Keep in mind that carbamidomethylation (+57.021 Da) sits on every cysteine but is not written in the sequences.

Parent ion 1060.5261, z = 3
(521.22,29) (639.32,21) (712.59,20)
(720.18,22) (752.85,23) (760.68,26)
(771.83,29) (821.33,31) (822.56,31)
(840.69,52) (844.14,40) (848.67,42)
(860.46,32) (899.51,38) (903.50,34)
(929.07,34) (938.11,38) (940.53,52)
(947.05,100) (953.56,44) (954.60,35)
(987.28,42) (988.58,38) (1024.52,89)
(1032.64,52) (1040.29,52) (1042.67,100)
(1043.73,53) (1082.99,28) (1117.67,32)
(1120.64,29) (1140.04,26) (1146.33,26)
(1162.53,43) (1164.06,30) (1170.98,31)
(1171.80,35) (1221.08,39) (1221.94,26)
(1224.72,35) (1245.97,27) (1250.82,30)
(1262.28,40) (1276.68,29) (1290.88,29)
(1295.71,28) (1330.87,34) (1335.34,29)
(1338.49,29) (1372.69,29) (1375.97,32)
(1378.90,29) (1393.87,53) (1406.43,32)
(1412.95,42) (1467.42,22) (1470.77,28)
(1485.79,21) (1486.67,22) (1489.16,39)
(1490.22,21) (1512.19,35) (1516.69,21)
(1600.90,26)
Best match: HTDGVEVTTGPLGQ[Deamidated]GFAMSVGLALAEDHLAGK
Confidence in the match: 70%
Competing matches: other (confidence 30%)
Neutral mass: 3178.556 Da
Fragment matches: 840.69 is y8 | 953.56 is y9 | 1024.52 is y10 | 987.28 is y20^2 | 639.32 is b6 | 940.53 is b9 | 1393.87 is b14 | 1489.16 is b30^2 | 1120.64 is y23^2 or y11-17 | 1170.98 is b24^2 or y24^2

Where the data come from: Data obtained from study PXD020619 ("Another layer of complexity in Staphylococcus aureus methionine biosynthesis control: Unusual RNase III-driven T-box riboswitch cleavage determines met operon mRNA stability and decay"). Taxonomy: Staphylococcus aureus subsp. aureus str. Newman. The peptides result from digestion with trypsin. Fragment m/z values are accurate only to about 0.5.